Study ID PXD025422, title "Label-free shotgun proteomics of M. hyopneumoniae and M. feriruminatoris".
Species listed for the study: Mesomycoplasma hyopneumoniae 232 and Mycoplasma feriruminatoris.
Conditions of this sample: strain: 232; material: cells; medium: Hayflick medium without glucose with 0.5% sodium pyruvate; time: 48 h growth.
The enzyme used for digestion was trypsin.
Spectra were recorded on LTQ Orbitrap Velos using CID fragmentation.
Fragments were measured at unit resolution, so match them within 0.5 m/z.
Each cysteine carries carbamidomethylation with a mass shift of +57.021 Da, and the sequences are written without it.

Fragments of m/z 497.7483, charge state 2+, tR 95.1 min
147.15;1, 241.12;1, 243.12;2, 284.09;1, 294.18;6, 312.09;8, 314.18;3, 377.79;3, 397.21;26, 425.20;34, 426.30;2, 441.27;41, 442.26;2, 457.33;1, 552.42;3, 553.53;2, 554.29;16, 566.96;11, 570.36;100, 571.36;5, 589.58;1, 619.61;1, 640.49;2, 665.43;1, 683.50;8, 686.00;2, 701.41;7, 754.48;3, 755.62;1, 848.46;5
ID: (pyro)-QEALEFFK
ID confidence: firm
PTMs: cyclisation to pyroglutamate on the N-terminus; Calculated mass: 993.4807 Da; Intensity explained: 86%; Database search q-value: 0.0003; Protein match: Pyruvate dehydrogenase E1 component subunit alpha (pdhA, Q601D7); Residues: 364-371
Interpreted peaks: 570.36 = y4, 441.27 = y3, 425.20 = b4, 397.21 = a4, 554.29 = b5, 312.09 = b3, 701.41 = b6, 571.36 = y4 isotope, 848.46 = b7, 754.48 = y6, 552.42 = y4-H2O, 377.79 = y6++, 442.26 = y3 isotope, 426.30 = b4 isotope, 755.62 = y6 isotope, 241.12 = b2, 147.15 = y1, 665.43 = y5-H2O